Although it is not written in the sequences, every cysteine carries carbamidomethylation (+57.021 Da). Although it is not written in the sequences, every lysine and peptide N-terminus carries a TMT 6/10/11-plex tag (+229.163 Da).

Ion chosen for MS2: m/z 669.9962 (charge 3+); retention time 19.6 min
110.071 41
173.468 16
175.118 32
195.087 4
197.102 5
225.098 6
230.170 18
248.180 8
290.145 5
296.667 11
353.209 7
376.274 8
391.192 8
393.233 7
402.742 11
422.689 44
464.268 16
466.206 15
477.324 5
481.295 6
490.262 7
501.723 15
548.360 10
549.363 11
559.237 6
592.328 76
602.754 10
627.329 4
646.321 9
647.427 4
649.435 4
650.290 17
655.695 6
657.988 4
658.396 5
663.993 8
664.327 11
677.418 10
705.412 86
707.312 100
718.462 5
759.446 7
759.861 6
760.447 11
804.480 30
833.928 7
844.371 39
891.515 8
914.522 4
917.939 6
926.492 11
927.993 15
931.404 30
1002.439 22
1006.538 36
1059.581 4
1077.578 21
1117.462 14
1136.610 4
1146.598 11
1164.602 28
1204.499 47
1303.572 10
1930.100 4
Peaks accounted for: 175.118: y1 | 290.145: y2 | 391.192: y3 | 490.262: y4 | 650.290: y5 | 707.312: y6 | 844.371: y7 | 422.689: y7^2+ | 931.404: y8 | 466.206: y8^2+ | 1002.439: y9 | 501.723: y9^2+ | 1117.462: y10 | 559.237: y10^2+ | 1204.499: y11 | 602.754: y11^2+ | 1303.572: y12 | 393.233: b1 | 464.268: b2 | 592.328: b3 | 705.412: b4 | 804.480: b5 | 891.515: b6 | 1006.538: b7 | 1077.578: b8 | 1164.602: b9 | 759.861: b12^2+ | 1146.598: b9-H2O | 677.418: a4 | 1136.610: a9 | 663.993: precursor-H2O^3+ | 195.087: HG internal | 197.102: SH-CO internal | 225.098: SH internal | 110.071: H immonium | 230.170: intact tag | 664.327: precursor-H2O^3+ isotope
Putative IDs:
  YAQLVSDASHGCVTDR, 0.99
Modifications: only the fixed ones
Molecular formula: C81[13C]4H135N24[15N]O29S
Theoretical neutral mass: 2006.9683 Da
Mass error: -0.8 ppm
Share of listed intensity explained: 81%
Protein: dihydroxy-acid dehydratase (CTHT_0068400, G0SH22)
Residues: 584-599
Order taken from the database: none

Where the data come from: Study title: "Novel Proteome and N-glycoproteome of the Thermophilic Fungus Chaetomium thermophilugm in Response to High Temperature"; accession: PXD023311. Source organism: Thermochaetoides thermophila. Sample conditions: strain: CGMCC 3.17990; material: mycelium; medium: CCM medium; time: 3 days growth; temperature: 30, 50 and 55 °C mixed in one TMT set; fraction: 16. Proteolytic enzyme: trypsin. Setup: Q Exactive Plus, HCD.